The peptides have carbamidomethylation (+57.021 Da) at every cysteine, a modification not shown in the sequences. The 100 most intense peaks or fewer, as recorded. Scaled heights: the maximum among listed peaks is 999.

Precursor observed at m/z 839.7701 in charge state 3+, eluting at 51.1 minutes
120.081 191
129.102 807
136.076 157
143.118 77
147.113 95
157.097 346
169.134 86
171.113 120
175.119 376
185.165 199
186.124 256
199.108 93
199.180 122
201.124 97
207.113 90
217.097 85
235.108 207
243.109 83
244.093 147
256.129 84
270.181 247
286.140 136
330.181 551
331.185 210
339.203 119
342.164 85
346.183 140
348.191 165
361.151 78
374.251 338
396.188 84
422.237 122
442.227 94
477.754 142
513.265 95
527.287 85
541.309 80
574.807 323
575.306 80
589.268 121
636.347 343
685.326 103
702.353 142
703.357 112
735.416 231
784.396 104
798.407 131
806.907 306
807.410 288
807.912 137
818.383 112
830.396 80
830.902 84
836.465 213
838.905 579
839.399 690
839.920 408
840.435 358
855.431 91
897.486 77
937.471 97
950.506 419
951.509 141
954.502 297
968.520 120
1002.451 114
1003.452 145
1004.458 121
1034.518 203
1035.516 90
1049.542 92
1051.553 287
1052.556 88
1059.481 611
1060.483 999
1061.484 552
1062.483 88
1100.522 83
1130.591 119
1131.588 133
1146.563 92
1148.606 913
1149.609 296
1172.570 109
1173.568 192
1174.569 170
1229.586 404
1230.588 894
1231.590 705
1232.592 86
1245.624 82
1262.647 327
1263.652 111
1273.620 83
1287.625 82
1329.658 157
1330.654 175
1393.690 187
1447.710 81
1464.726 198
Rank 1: [+43.0058]-LIGDAAKNQVAMNPTNTVFDAKR - 0.99
Elemental formula: C107H177N33O35S | Calculated mass: 2516.2806 Da | Explained intensity: 41% | Cleavages seen: 16 of 22 | Organism: Homo sapiens | Measured neutral mass: 2516.288 Da
Peak identities:
- F immonium, 120.081
- a1, 129.102
- int(IG-CO), 143.118
- b1, 157.097
- int(IG), 171.113
- y1, 175.119
- int(PT), 199.108
- int(TV), 201.124
- int(NQ), 243.109
- int(GDA), 244.093
- b2, 270.181
- int(IGD), 286.140
- b7-NH3^2+, 348.191
- y3, 374.251
- b4, 442.227
- b9^2+, 477.754
- b5, 513.265
- b10^2+, 527.287
- y10^2+, 574.807
- y10^2+ 13C, 575.306
- y5, 636.347
- y6, 735.416
- b15^2+, 784.396
- y7, 836.465
- b9-NH3, 937.471
- y8, 950.506
- y8 13C, 951.509
- b9, 954.502
- y9-NH3, 1034.518
- y9-NH3 13C, 1035.516
- y9, 1051.553
- y9 13C, 1052.556
- y10-H2O, 1130.591
- y10-NH3, 1131.588
- y10, 1148.606
- y10 13C, 1149.609
- y11-NH3, 1245.624
- y11, 1262.647
- y11 13C, 1263.652
- y12, 1393.690
- y13-NH3, 1447.710
- y13, 1464.726

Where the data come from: Organism(s): Homo sapiens. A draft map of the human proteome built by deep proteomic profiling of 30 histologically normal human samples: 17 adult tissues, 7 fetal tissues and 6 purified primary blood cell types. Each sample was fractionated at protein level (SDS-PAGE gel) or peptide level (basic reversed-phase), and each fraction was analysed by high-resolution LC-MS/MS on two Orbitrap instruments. The sample: clinical group: histologically normal; time: adult; material: natural killer cells; extract: basic reversed-phase peptide fractionation; method: basic reversed-phase fractionation, LTQ Orbitrap Elite; fraction: 16. Proteins were cut into peptides with trypsin. Fragmentation used: HCD.